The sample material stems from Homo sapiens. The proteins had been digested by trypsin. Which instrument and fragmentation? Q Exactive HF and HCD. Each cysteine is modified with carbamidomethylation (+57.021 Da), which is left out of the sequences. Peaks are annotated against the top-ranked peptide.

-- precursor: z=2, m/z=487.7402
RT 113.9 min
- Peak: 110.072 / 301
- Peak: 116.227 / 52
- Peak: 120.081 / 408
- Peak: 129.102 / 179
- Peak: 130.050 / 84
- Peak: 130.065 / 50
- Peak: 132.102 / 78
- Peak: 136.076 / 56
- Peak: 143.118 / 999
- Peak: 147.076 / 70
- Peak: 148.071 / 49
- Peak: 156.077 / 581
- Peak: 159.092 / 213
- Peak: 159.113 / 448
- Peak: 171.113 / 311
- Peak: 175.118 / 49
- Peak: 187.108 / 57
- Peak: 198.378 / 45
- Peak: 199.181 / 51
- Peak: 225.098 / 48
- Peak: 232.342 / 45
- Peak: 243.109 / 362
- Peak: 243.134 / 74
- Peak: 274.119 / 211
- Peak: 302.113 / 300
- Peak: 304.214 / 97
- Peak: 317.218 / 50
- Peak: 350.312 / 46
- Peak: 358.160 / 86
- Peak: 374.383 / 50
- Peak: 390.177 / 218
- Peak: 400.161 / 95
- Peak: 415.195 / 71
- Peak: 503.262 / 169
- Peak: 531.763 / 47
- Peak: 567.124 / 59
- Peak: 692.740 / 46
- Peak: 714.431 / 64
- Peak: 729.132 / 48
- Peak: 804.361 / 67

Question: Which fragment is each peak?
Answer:
imm(H): 110.072
imm(F): 120.081
a2: 143.118
y1: 156.077
imm(W): 159.092
b2: 171.113
y2-H2O: 225.098
y2: 243.109
int(DW-CO): 274.119
int(DW): 302.113
y3: 390.177
int(DWI): 415.195
y4: 503.262
y6: 804.361

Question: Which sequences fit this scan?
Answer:
#1 AVDWIFSH	confident, 99%